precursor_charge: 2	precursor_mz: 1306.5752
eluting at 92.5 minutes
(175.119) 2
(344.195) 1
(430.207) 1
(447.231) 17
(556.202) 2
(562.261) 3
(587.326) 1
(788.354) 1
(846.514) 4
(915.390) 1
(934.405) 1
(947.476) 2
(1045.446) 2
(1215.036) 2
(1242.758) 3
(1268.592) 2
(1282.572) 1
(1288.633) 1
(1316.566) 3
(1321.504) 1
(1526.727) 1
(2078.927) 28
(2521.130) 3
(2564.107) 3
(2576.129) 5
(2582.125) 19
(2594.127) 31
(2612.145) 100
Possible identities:
1) SPFSDLSGIC[Carbamidomethyl]PLPSSPC[Carbamidomethyl]PEDASNR and a sodium ion in place of a proton (+21.982 Da), position not fixed by the fragments	0.40
Measured neutral mass: 2611.136 Da
Fragment matches: y1 175.119, y4-NH3 430.207, y4 447.231, b5 556.202, y5 562.261, y7 788.354, y9 1045.446, y12 1316.566, p 2612.145

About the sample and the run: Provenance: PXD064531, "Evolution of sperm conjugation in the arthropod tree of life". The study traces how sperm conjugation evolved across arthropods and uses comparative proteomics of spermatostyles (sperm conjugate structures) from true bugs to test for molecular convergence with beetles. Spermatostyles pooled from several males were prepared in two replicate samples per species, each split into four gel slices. The sample: organism: Cuerna striata; material: spermatostyles (pooled from several males); extract: SDS-PAGE gel slice, in-gel tryptic digest; fraction: gel slice 2. Digestion protease: trypsin. The mass spectrometer used for acquisition was Orbitrap Fusion Lumos.